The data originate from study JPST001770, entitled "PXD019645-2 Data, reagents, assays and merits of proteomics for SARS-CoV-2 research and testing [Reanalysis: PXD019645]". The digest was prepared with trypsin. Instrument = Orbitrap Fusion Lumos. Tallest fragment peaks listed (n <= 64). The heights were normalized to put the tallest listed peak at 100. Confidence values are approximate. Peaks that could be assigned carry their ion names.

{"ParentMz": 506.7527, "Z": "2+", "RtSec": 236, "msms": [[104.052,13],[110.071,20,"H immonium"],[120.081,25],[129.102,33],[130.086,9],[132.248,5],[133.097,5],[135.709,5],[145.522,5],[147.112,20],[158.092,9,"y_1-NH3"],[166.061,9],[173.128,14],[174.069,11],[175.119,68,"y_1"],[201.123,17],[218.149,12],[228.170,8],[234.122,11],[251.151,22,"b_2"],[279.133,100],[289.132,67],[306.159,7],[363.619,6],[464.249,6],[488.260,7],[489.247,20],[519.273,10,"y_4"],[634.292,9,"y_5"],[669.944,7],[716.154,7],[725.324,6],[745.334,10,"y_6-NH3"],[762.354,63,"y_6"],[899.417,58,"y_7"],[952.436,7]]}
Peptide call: LHQDC[Carbamidomethyl]ALR - confident, 99%
Mods: carbamidomethylation on C5
Formula: C41H69N15O13S
Calculated monoisotopic mass: 1011.4920 Da
Matched intensity: 38%
Bond coverage: 5 of 7
Neutral mass: 1011.491 Da
Residues whose order the peaks leave open: C5-L7